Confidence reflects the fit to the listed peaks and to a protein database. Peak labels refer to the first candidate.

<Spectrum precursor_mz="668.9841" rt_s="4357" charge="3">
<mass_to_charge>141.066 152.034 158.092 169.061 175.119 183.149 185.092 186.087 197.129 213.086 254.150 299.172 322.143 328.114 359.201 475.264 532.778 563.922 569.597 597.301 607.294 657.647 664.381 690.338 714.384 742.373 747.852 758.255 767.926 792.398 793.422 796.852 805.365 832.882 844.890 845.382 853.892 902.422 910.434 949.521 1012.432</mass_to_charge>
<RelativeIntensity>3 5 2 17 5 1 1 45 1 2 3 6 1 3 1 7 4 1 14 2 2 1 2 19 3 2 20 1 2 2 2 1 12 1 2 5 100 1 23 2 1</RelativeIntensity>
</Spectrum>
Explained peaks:
a2: 158.09
b2-NH3: 169.06
y1: 175.12
int PD-CO: 185.09
b2: 186.09
int PD: 213.09
b3: 299.17
int PDD: 328.11
y7^2+: 475.26
y8^2+: 532.78
y13^3+: 569.60
y9^2+: 597.30
y14^3+: 607.29
y5: 664.38
y10^2+: 690.34
y11^2+: 747.85
y6: 793.42
y12-NH3^2+: 796.85
y12^2+: 805.37
y13-H2O^2+: 844.89
y13-NH3^2+: 845.38
y13^2+: 853.89
y14^2+: 910.43
y7: 949.52
ID: GQLPDDWEDREQTLFR
Chance of being right: 0.99
Competing matches: n/a
Modified residues: none; Molecular formula: C87H129N25O30; Calculated monoisotopic mass: 2003.9337 Da; Precursor mass error: -1.6 ppm; Matched intensity: 91%; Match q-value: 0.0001; Precursor neutral mass: 2003.930 Da; Residues whose order the peaks leave open: G1-Q2, Q12-F15

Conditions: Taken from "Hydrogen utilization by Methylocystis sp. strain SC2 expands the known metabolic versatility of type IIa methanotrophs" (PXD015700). Derived from Methylocystis hydrogenophila. The sample: strain: SC2; material: cells. The sample was digested using trypsin. The instrument used was Q Exactive.